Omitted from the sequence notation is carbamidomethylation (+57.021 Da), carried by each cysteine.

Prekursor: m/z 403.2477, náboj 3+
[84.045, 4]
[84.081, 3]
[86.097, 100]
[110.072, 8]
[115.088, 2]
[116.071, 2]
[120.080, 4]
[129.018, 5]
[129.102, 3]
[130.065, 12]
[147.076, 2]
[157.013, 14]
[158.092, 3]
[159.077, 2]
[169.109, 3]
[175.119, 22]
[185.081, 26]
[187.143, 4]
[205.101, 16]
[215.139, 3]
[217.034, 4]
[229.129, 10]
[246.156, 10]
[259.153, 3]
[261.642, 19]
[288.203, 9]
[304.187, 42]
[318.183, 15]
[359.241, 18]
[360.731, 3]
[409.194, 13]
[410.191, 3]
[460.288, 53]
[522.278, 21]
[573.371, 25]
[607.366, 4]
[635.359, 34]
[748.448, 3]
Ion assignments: 175.119 [y1 +R] | 246.156 [y2 +A] | 359.241 [y3 +L] | 460.288 [y4 +T] | 573.371 [y5 +L] | 409.194 [b3 +HRD] | 205.101 [b3²⁺] | 522.278 [b4 +L] | 261.642 [b4²⁺] | 635.359 [b5 +L] | 318.183 [b5²⁺] | 748.448 [b6 +L] | 158.092 [y1-NH3] | 229.129 [y2-NH3] | 607.366 [a5] | 187.143 [internal LT-CO] | 215.139 [internal LT] | 86.097 [imm. L/I] | 110.072 [imm. H]
Proposed peptide: HRDLLLTLAR (99%)
Calculated monoisotopic mass: 1206.7197 Da; Matched intensity: 72%

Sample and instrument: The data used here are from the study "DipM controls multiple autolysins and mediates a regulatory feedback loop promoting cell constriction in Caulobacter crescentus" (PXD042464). The biological source of the sample is Caulobacter vibrioides. Recorded for this sample: strain: NA1000 derivative; material: cells; extract: anti-FLAG co-immunoprecipitation after formaldehyde crosslinking. Enzyme used for proteolysis: trypsin. How were the spectra acquired? On Q Exactive Plus, using HCD.